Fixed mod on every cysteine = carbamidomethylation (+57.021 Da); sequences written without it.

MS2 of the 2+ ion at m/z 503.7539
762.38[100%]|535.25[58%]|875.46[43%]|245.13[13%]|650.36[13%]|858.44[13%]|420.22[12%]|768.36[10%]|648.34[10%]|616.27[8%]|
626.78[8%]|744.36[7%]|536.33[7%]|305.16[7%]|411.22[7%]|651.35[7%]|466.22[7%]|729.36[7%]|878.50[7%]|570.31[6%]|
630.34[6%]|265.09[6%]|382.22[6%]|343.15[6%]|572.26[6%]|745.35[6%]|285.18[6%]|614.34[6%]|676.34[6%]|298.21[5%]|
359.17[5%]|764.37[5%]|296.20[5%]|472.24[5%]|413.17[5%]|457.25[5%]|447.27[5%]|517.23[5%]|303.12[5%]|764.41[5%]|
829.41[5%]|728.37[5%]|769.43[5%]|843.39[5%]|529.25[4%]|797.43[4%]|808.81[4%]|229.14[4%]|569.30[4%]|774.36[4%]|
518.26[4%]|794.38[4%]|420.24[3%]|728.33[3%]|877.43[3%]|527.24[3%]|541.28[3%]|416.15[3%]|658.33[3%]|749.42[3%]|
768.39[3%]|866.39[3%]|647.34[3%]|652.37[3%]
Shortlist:
1. MLNIDWSK	firm
Chemical formula: C45H71N11O13S | Calculated monoisotopic mass: 1005.4954 Da | Precursor mass error: -2.1 ppm | Bonds covered: 5 of 7 | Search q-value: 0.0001
Annotation: 420.22 is y3; 535.25 is y4; 648.34 is y5; 762.38 is y6; 875.46 is y7; 245.13 is b2; 359.17 is b3; 517.23 is y4-H2O; 744.36 is y6-H2O; 745.35 is y6-NH3; 858.44 is y7-NH3

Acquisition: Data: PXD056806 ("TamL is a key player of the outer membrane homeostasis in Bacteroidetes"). organism=Flavobacterium johnsoniae. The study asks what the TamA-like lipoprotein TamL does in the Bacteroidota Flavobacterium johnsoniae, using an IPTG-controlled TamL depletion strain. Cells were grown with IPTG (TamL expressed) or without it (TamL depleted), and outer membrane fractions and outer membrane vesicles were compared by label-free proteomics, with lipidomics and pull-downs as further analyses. Recorded for this sample: medium: CYE medium. Proteins were proteolysed with trypsin. Instrument: timsTOF Pro.